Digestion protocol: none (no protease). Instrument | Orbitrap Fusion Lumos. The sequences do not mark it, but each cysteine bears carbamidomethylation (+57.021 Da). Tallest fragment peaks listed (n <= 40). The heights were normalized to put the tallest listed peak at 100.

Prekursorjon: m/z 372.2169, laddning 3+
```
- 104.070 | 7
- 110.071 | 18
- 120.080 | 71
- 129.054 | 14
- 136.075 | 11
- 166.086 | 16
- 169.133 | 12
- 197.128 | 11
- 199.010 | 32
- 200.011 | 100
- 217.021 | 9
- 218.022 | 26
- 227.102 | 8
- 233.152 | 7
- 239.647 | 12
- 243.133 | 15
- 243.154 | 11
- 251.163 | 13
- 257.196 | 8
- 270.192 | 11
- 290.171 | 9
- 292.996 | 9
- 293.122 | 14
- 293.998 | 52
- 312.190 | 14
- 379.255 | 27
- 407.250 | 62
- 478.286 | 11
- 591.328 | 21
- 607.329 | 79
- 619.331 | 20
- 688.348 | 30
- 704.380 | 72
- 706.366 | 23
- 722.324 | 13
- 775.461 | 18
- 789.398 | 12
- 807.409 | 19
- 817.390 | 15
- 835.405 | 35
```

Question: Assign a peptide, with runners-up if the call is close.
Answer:
  RIHATLLEY-[-0.9840] (very likely, 95%)

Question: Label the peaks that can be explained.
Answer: b2 (270.19); b3 (407.25); b4 (478.29); b4(2+) (239.65); b5(2+) (290.17); a3 (379.26); imm H (110.07); imm Y (136.08)

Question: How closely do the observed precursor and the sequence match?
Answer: Since the calculated m/z is 372.2171, the error works out to -0.5 ppm.